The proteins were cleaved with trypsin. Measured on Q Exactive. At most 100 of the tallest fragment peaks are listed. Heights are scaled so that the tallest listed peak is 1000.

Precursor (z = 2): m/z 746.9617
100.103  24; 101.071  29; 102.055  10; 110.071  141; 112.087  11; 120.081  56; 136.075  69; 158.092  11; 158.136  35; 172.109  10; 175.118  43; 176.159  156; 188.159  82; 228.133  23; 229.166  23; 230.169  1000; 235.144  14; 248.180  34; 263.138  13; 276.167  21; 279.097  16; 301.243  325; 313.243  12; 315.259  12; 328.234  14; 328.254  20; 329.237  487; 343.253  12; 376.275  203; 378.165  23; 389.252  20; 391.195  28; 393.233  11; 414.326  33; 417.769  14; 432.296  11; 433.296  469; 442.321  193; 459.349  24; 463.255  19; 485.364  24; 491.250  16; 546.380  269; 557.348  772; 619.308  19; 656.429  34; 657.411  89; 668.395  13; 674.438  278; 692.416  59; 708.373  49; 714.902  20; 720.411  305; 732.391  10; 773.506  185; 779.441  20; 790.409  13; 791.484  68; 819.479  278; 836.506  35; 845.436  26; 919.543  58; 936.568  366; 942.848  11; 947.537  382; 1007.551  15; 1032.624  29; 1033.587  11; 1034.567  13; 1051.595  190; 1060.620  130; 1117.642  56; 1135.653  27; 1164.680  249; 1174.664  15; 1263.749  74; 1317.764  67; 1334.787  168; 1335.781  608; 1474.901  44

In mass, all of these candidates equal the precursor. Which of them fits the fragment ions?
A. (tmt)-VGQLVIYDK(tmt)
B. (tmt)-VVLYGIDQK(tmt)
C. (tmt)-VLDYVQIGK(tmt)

(tmt)-VLDYVQIGK(tmt) (C). b and y ions with a match: 4 for A, 4 for B and 16 for C.

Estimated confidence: firm, 99%
Fragment matches: 101.071: immonium Q, 136.075: immonium Y, 228.133: VQ internal, 230.169: whole tag, 235.144: YV-CO internal, 263.138: YV internal, 279.097: DY internal, 301.243: a1, 329.237: b1, 376.275: y1, 378.165: DYV internal, 391.195: YVQ internal, 414.326: a2, 433.296: y2, 442.321: b2, 491.250: LDYV internal, 546.380: y3, 557.348: b3, 656.429: y4-H2O, 657.411: y4-NH3, 674.438: y4, 692.416: a4, 720.411: b4, 773.506: y5, 791.484: a5, 819.479: b5, 919.543: y6-NH3, 936.568: y6, 947.537: b6, 1032.624: a7, 1033.587: y7-H2O, 1034.567: y7-NH3, 1051.595: y7, 1060.620: b7, 1117.642: b8, 1164.680: y8